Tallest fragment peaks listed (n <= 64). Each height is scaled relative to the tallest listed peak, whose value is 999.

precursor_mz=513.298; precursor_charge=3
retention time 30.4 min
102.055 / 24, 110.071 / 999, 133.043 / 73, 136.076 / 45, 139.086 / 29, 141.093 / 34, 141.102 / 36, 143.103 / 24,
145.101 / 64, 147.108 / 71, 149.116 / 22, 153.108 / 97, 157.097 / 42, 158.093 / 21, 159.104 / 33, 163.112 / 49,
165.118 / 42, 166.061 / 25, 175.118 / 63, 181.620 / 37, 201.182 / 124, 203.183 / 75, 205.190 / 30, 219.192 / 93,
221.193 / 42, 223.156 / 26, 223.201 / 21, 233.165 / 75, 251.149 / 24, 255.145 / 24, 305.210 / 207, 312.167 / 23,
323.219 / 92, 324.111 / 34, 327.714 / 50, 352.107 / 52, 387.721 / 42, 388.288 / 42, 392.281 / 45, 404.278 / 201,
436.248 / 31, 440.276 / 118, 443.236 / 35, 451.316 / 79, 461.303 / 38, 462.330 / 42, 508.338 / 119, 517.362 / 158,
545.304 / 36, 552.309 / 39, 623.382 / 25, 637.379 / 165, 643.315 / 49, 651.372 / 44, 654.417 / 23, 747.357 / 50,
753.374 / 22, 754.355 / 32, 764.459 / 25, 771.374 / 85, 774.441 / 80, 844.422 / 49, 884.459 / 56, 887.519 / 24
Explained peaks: imm(E) at 102.055, imm(H) at 110.071, y1-NH3 at 158.093, y1 at 175.118, internal IH-CO at 223.156, internal IH at 251.149, y2-NH3 at 255.145, cleaved tag at 305.210, y3-NH3 at 312.167, b3++ at 327.714, b1 at 404.278, y4 at 443.236, b2 at 517.362, y6 at 643.315, b3 at 654.417, y7-H2O at 753.374, y7-NH3 at 754.355, y7 at 771.374, y8 at 884.459
Assignment: (+304.21)-VIHIQAENGPR, probability 99%
Modifications: an iTRAQ 8-plex tag on the N-terminus
Formula: C60[13C]7H112N21[15N]O19
Calculated mass: 1536.8679 Da
Explained intensity: 46%
Observed mass: 1536.872 Da

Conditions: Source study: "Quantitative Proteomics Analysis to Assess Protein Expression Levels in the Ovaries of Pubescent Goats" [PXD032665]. The sample was sourced from Capra hircus. Conditions of this sample: strain: Anhui white goat; material: ovary; itraq mix: prepubertal and pubertal ovaries. Digest: trypsin. Run on Q Exactive HF.